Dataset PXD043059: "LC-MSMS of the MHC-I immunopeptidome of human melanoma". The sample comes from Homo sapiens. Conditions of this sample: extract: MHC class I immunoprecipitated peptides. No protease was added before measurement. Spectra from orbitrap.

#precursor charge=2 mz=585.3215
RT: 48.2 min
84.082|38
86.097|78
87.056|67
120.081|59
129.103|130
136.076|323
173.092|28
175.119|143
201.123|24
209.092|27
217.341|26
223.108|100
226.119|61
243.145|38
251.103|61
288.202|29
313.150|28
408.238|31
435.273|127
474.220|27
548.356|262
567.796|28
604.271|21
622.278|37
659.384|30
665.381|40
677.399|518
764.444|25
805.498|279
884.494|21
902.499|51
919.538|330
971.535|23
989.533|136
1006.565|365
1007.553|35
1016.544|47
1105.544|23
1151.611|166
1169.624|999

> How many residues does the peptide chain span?
Residue count: 9.

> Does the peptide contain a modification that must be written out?
No, none to report.

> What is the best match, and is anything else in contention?
YSNKEIFLR
Probability correct: 99%

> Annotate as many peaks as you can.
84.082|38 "Imm-K-NH3"
86.097|78 "Imm-L/I"
87.056|67 "Imm-N"
120.081|59 "Imm-F"
129.103|130 "none"
136.076|323 "Imm-Y"
173.092|28 "none"
175.119|143 "y1"
201.123|24 "none"
209.092|27 "none"
217.341|26 "none"
223.108|100 "a2"
226.119|61 "none"
243.145|38 "NK internal"
251.103|61 "b2"
288.202|29 "y2"
313.150|28 "none"
408.238|31 "none"
435.273|127 "y3"
474.220|27 "none"
548.356|262 "y4"
567.796|28 "none"
604.271|21 "b5-H2O"
622.278|37 "b5"
659.384|30 "y5-H2O"
665.381|40 "none"
677.399|518 "y5"
764.444|25 "none"
805.498|279 "y6"
884.494|21 "none"
902.499|51 "y7-NH3"
919.538|330 "y7"
971.535|23 "none"
989.533|136 "y8-NH3"
1006.565|365 "y8"
1007.553|35 "none"
1016.544|47 "none"
1105.544|23 "none"
1151.611|166 "none"
1169.624|999 "none"

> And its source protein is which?
Heat shock protein HSP 90-alpha A2 (HSP90AA2P, Q14568), residues 38 to 46 (not unique: other genes encoding it, 2).

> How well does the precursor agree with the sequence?
+3.7 ppm, based on a calculated m/z of 585.3193.

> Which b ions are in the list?
b2 and b5.

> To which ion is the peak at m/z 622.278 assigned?
m/z 622.278 is identified as b5, representing the first 5 residues (YSNKE), charge 1+.